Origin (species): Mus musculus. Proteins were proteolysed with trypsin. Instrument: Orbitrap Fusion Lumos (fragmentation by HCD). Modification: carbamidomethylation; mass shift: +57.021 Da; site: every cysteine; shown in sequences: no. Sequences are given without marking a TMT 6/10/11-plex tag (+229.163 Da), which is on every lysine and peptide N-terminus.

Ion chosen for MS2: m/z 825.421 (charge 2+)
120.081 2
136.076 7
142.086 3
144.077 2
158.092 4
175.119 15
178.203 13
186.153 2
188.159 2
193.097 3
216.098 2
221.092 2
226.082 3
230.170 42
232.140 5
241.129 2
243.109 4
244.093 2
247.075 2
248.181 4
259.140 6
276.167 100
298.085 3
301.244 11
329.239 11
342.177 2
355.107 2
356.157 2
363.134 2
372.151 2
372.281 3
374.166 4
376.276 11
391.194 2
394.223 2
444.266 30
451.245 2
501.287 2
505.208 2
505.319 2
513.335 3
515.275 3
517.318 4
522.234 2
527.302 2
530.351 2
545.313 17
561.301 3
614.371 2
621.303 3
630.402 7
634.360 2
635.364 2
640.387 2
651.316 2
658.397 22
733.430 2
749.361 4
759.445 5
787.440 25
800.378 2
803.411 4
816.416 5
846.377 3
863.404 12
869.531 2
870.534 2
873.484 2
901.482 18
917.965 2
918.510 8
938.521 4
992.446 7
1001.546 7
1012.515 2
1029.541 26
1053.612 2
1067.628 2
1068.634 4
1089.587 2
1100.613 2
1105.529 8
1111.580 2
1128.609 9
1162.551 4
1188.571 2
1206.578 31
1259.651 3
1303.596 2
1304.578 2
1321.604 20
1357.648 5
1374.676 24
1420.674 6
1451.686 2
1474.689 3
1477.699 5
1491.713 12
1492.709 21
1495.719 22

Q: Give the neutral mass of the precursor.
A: 1648.827 Da, i.e. (m/z − 1.00728) × 2.

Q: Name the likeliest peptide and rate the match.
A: VDTLENQVMDTR (prob. 0.99)

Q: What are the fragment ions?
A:
  158.092 y1-NH3
  175.119 y1
  216.098 int(EN-CO)
  226.082 int(EN-H2O)
  230.170 intact tag
  243.109 int(NQ)
  244.093 int(EN)
  247.075 int(MD)
  259.140 y2-NH3
  276.167 y2
  301.244 a1
  329.239 b1
  342.177 int(NQV)
  372.151 int(ENQ)
  374.166 y3-NH3
  391.194 y3
  444.266 b2
  505.208 y4-NH3
  517.318 a3
  522.234 y4
  527.302 b3-H2O
  545.313 b3
  621.303 y5
  630.402 a4
  640.387 b4-H2O
  658.397 b4
  749.361 y6
  759.445 a5
  787.440 b5
  816.416 precursor-H2O(2+)
  846.377 y7-NH3
  863.404 y7
  873.484 a6
  901.482 b6
  992.446 y8
  1001.546 a7
  1012.515 b7-NH3
  1029.541 b7
  1100.613 a8
  1105.529 y9
  1111.580 b8-NH3
  1128.609 b8
  1188.571 y10-H2O
  1206.578 y10
  1259.651 b9
  1303.596 y11-H2O
  1304.578 y11-NH3
  1321.604 y11
  1357.648 b10-NH3
  1374.676 b10

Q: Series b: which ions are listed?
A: b1, b2, b3, b4, b5, b6, b7, b8, b9 and b10.

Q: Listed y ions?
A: y1, y2, y3, y4, y5, y6, y7, y8, y9, y10 and y11.

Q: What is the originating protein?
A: Glutathione S-transferase Mu 3 (Gstm3, P19639), residues 97 to 108.

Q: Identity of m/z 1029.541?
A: At m/z 1029.541 the ion is b7, which denotes the first 7 residues (VDTLENQ), charge 1+.